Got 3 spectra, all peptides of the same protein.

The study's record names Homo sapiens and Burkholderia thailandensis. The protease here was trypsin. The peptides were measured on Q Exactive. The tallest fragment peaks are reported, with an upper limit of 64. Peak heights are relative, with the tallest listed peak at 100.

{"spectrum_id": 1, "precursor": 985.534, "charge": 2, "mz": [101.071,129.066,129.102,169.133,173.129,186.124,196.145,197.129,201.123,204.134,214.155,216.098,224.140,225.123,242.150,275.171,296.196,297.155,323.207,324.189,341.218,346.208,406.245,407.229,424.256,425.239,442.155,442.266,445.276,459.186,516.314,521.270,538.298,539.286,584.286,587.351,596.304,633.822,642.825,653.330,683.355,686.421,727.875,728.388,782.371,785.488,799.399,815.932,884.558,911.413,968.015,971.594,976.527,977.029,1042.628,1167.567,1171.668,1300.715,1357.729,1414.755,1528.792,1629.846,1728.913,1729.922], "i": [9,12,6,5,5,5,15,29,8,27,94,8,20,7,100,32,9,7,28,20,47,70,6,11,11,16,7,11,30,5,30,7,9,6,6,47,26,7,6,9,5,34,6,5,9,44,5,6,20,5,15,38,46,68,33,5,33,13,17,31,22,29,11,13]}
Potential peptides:
1. QIVTNGGEEASVVVAAVAAGK, probability 99%
Peak labels:
y2: 204.13
y3: 275.17
y4: 346.21
y5: 445.28
y6: 516.31
y7: 587.35
y8: 686.42
y9: 785.49
y10: 884.56
y11: 971.59
y12: 1042.63
y13: 1171.67
y14: 1300.72
y15: 1357.73
y16: 1414.76
y17: 1528.79
y18: 1629.85
y19: 1728.91
b2: 242.15
b3: 341.22
b4: 442.27
b8: 799.40
y1-H2O: 129.10
y2-H2O: 186.12
b2-H2O: 224.14
b2-NH3: 225.12
b3-H2O: 323.21
b3-NH3: 324.19
b4-H2O: 424.26
b4-NH3: 425.24
b5-H2O: 538.30
b5-NH3: 539.29
b6-NH3: 596.30
b7-NH3: 653.33
b8-NH3: 782.37
b9-NH3: 911.41
b12-H2O: 1167.57
a1: 101.07
a2: 214.16
precursor-H2O++: 976.53
internal-AG: 129.07
internal-VT-CO: 173.13
internal-VT: 201.12
internal-TN: 216.10
precursor-H2O++ isotope: 977.03
y19 isotope: 1729.92

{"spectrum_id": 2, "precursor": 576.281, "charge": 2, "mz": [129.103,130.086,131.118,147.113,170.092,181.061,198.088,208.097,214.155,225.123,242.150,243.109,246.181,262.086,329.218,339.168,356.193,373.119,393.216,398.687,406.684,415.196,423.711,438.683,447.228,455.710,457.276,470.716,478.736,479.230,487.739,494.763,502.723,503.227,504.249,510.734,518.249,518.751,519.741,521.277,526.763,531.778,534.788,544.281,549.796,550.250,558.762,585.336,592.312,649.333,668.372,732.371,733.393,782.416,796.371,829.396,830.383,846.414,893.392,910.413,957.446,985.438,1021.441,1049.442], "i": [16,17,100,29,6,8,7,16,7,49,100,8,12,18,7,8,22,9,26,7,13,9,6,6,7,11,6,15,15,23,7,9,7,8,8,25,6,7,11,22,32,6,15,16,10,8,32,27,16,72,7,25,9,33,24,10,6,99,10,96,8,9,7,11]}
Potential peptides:
1. LQNM[Oxidation]GAQM[Oxidation]VK, probability 99%
Peak labels:
y1: 147.11
y2: 246.18
y3: 393.22
y4: 521.28
y5: 592.31
y6: 649.33
y7: 796.37
y7++: 398.69
y8: 910.41
y8++: 455.71
y9++: 519.74
b2: 242.15
b3: 356.19
b4: 503.23
y1-H2O: 129.10
y1-NH3: 130.09
y3-CH4SO: 329.22
y4-CH4SO: 457.28
y4-NH3: 504.25
y6-CH4SO: 585.34
y7-CH4SO: 732.37
y8-CH4SO: 846.41
y8-NH3: 893.39
y8-CH4SO++: 423.71
y9-NH3: 1021.44
y9-CH4SO++: 487.74
b2-NH3: 225.12
b3-NH3: 339.17
a2: 214.16
precursor-CH4SO++: 544.28
internal-QN: 243.11
internal-NM[Oxidation]: 262.09

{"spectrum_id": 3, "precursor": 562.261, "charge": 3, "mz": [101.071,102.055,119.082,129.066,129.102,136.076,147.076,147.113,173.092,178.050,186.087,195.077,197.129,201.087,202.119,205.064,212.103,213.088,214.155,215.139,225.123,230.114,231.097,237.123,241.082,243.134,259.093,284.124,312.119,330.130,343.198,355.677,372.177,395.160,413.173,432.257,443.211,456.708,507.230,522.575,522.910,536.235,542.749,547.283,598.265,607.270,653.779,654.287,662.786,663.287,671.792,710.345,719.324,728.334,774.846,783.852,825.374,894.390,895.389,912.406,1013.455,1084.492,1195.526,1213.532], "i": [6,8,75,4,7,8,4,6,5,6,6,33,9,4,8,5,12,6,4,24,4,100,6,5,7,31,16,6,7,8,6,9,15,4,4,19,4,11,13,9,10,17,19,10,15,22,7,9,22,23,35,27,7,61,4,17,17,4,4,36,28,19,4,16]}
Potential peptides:
1. TQIEEATSDYDREK, probability 99%
Peak labels:
y1: 147.11
y3: 432.26
y4: 547.28
y5: 710.35
y5++: 355.68
y6: 825.37
y7: 912.41
y7++: 456.71
y8: 1013.46
y8++: 507.23
y9: 1084.49
y9++: 542.75
y10: 1213.53
y10++: 607.27
y11++: 671.79
y12++: 728.33
b2: 230.11
b3: 343.20
y1-H2O: 129.10
y7-H2O: 894.39
y10-H2O: 1195.53
y10-H2O++: 598.27
y11-H2O++: 662.79
y12-H2O++: 719.32
y13-NH3++: 783.85
b2-H2O: 212.10
b2-NH3: 213.09
a2: 202.12
internal-AT: 173.09
internal-EA: 201.09
internal-IE-CO: 215.14
internal-IE-H2O: 225.12
internal-EE-CO: 231.10
internal-EE-H2O: 241.08
internal-IE: 243.13
internal-EE: 259.09
internal-EEA-H2O: 312.12
internal-EEA: 330.13
internal-IEE: 372.18
internal-IEEA: 443.21
imm. Q: 101.07
imm. E: 102.06
imm. Y: 136.08
y11-H2O++ isotope: 663.29
y7-H2O isotope: 895.39

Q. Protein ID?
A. Chaperonin GroEL (groEL, P58723, Burkholderia thailandensis).

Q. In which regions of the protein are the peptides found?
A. LQNMGAQMVK (66-75), TQIEEATSDYDREK (351-364), QIVTNGGEEASVVVAAVAAGK (453-473).

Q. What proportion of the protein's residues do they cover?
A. They account for 45 of the protein's 546 residues (8%).